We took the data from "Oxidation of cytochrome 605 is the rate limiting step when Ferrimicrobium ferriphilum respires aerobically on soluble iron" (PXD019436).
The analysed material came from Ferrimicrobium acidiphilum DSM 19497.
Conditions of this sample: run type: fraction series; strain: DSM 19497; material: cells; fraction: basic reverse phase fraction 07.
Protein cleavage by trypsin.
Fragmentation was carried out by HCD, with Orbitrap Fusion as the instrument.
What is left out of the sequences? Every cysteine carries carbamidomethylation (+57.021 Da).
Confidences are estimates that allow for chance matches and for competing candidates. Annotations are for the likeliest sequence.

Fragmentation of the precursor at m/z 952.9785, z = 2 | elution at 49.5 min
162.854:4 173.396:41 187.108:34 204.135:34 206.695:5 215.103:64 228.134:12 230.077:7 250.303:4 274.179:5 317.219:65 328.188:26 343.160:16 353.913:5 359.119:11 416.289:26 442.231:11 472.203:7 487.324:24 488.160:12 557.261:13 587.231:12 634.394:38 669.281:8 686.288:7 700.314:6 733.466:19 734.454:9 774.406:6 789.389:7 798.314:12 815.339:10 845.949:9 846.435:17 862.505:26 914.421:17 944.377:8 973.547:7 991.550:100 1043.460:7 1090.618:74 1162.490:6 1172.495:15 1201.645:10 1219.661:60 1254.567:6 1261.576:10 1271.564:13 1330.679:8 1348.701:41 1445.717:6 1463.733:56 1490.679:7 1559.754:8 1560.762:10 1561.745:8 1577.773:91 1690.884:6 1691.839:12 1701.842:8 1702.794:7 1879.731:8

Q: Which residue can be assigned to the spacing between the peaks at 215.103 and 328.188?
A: Delta = 113.085; match: leucine or isoleucine (L/I) (residue mass 113.084).

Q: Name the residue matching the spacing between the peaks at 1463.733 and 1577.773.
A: A difference of 114.040 is observed; it matches asparagine (N), residue mass 114.043.

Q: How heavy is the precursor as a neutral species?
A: From (m/z − 1.00728) × 2 we get 1903.942 Da.

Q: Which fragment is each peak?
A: 204.14 [y2 +GK], 317.22 [y3 +L], 416.29 [y4 +V], 487.32 [y5 +A], 634.39 [y6 +F], 733.47 [y7 +V], 862.51 [y8 +E], 991.55 [y9 +E], 1090.62 [y10 +V], 1219.66 [y11 +E], 1348.70 [y12 +E], 1463.73 [y13 +D], 1577.77 [y14 +N], 789.39 [y14++], 215.10 [b2 +DV], 328.19 [b3 +I], 442.23 [b4 +N], 557.26 [b5 +D], 815.34 [b7 +EE], 914.42 [b8 +V], 1043.46 [b9 +E], 1172.50 [b10 +E], 1271.56 [b11 +V], 1701.84 [b15], 973.55 [y9-H2O], 1201.65 [y11-H2O], 1330.68 [y12-H2O], 1445.72 [y13-H2O], 1559.75 [y14-H2O], 1560.76 [y14-NH3], 669.28 [b6-NH3], 798.31 [b7-NH3], 187.11 [a2], 228.13 [internal IN], 230.08 [internal ND], 343.16 [internal IND], 359.12 [internal NDE], 472.20 [internal INDE], 488.16 [internal NDEE]

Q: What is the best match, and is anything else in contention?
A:
  DVINDEEVEEVFAVLGK (0.99)